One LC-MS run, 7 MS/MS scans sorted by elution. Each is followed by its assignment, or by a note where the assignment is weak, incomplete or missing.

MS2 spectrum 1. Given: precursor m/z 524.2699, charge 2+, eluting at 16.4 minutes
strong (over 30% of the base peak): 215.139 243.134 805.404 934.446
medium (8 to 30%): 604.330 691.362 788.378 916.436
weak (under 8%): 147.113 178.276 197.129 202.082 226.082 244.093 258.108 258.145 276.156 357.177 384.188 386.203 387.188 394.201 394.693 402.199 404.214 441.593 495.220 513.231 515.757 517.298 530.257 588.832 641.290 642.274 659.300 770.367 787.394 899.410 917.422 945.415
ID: LENSSLQEK
Match probability: 0.99
Molecular formula: C43H74N12O18; Precursor mass error: +0.8 ppm; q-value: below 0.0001
Explained peaks: y1 = 147.113, y2 = 276.156, y3 = 404.214, y4 = 517.298, y5 = 604.330, y6 = 691.362, y7 = 805.404, y8 = 934.446, b2 = 243.134, b3 = 357.177, y2-H2O = 258.145, y3-H2O = 386.203, y3-NH3 = 387.188, y7-H2O = 787.394, y7-NH3 = 788.378, y7-H2O++ = 394.201, y7-NH3++ = 394.693, y8-H2O = 916.436, y8-NH3 = 917.422, b5-H2O = 513.231, a2 = 215.139, parent-NH3++ = 515.757, int. NS = 202.082, int. EN-H2O = 226.082, int. EN = 244.093, int. QE = 258.108, int. NSSL = 402.199

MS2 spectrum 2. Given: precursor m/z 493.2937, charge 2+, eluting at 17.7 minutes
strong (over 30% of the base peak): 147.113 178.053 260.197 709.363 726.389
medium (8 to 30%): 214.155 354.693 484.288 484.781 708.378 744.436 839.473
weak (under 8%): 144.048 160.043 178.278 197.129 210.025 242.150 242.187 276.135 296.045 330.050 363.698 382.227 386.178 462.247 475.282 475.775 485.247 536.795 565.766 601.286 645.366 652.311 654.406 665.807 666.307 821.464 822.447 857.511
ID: QIVRNDIK
Match probability: 0.99
Molecular formula: C42H76N14O13; Precursor mass error: +1.2 ppm; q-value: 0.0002
Explained peaks: y1 = 147.113, y2 = 260.197, y5 = 645.366, y6 = 744.436, y7 = 857.511, b2 = 242.150, b6 = 726.389, b6++ = 363.698, b7 = 839.473, y2-H2O = 242.187, b6-H2O = 708.378, b6-NH3 = 709.363, b6-H2O++ = 354.693, b7-H2O = 821.464, b7-NH3 = 822.447, a2 = 214.155, parent-H2O++ = 484.288, parent-NH3++ = 484.781, int. RND = 386.178, int. VRND = 485.247

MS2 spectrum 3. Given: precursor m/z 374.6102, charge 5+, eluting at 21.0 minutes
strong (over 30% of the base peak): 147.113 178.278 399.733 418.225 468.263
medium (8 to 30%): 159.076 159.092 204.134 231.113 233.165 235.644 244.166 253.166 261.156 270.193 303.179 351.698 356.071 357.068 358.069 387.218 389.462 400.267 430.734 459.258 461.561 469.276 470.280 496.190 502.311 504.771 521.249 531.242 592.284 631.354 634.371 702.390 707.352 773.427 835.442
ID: GRTIRVDHVSNYRAPK
Match probability: 0.90
Molecular formula: C80H133N29O23; Precursor mass error: +0.9 ppm; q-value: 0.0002
Explained peaks: y1 = 147.113, y2 = 244.166, y5 = 634.371, y7 = 835.442, y7++ = 418.225, b7++ = 399.733, b8++ = 468.263, b8-H2O++ = 459.258, int. IR = 270.193, int. SNYR = 521.249

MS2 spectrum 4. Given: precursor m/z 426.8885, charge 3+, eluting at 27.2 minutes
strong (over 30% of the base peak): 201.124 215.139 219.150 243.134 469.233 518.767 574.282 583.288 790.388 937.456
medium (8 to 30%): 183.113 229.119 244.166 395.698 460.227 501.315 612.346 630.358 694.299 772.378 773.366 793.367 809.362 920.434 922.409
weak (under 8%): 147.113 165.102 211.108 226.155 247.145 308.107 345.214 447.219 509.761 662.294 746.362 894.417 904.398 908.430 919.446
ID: IEVFC[+57.0215]ERTPK
Match probability: 0.99
Molecular formula: C56H91N15O17S; Precursor mass error: -0.1 ppm; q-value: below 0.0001
Explained peaks: y1 = 147.113, y2 = 244.166, y3 = 345.214, y4 = 501.315, y5 = 630.358, y6 = 790.388, y6++ = 395.698, y7 = 937.456, y7++ = 469.233, y8++ = 518.767, y9++ = 583.288, b2 = 243.134, y2-H2O = 226.155, y5-H2O = 612.346, y6-H2O = 772.378, y6-NH3 = 773.366, y7-H2O = 919.446, y7-NH3 = 920.434, y7-H2O++ = 460.227, y8-H2O++ = 509.761, y9-H2O++ = 574.282, a2 = 215.139, int. EV-CO = 201.124, int. EV-H2O = 211.108, int. VF-CO = 219.150, int. EV = 229.119, int. VF = 247.145, int. FC[+57.0215] = 308.107

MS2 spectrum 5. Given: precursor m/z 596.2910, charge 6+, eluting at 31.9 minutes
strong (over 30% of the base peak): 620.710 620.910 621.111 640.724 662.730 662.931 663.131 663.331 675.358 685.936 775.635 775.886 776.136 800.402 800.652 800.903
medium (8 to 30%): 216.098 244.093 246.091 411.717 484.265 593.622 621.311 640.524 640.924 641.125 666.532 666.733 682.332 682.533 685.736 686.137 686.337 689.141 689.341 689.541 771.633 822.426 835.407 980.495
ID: MNEVGLTRGYSPHQHPRTSEDTVGTFADRWK
Match probability: 0.60
Explained peaks: y5 = 675.358, y6 = 822.426, y6++ = 411.717, y8 = 980.495, b2 = 246.091

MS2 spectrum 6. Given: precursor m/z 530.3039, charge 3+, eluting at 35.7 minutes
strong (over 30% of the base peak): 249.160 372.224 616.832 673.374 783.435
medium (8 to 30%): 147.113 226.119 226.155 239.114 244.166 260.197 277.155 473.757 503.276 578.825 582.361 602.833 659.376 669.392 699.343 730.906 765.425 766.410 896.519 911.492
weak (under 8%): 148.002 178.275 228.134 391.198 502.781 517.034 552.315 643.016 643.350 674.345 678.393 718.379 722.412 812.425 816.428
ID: RFQAIISRMELPK
Match probability: 0.85
Alternatives: RFQALISRMELPK (prob. 0.05)
Molecular formula: C71H121N21O18S; Precursor mass error: -1.3 ppm; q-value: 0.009
Explained peaks (first sequence): y1 = 147.113, y2 = 244.166, b4 = 503.276, b9++ = 552.315, b10++ = 616.832, b11++ = 673.374, y2-H2O = 226.155

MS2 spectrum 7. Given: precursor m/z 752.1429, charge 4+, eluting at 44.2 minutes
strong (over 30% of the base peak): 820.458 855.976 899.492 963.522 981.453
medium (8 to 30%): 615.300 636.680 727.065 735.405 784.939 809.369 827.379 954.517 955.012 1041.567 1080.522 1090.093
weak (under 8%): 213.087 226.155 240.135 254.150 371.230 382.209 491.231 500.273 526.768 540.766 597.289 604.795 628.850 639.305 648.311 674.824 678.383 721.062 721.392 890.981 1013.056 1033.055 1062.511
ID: EKLEDPDPGVQSAAVNVIC[+57.0215]ELARRNPK
Match probability: 0.99
Molecular formula: C127H213N39O43S; Precursor mass error: +0.8 ppm; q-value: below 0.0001
Explained peaks: y10++ = 628.850, y11++ = 678.383, y12++ = 735.405, y13++ = 784.939, y14++ = 820.458, y15++ = 855.976, y16++ = 899.492, y17++ = 963.522, y18++ = 1013.056, y19++ = 1041.567, y20++ = 1090.093, y20+++ = 727.065, b3 = 371.230, b4 = 500.273, b5 = 615.300, b7 = 827.379, b9 = 981.453, b9++ = 491.231, b10 = 1080.522, b10++ = 540.766, b11++ = 604.795, b12++ = 648.311, y2-H2O = 226.155, y16-NH3++ = 890.981, y17-H2O++ = 954.517, y17-NH3++ = 955.012, y19-NH3++ = 1033.055, b2-H2O = 240.135, b5-H2O = 597.289, b7-H2O = 809.369, b10-H2O = 1062.511, b12-H2O++ = 639.305, b13-H2O++ = 674.824, int. DP = 213.087, int. PGV = 254.150, int. PGVQ = 382.209

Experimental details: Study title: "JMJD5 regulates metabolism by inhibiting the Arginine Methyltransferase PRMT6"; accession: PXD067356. The study covers Homo sapiens and Mus musculus. Recorded for this sample: genotype: JMJD5 wild type. The enzyme used for digestion was trypsin. Instrument: Orbitrap Fusion Lumos (fragmentation by HCD).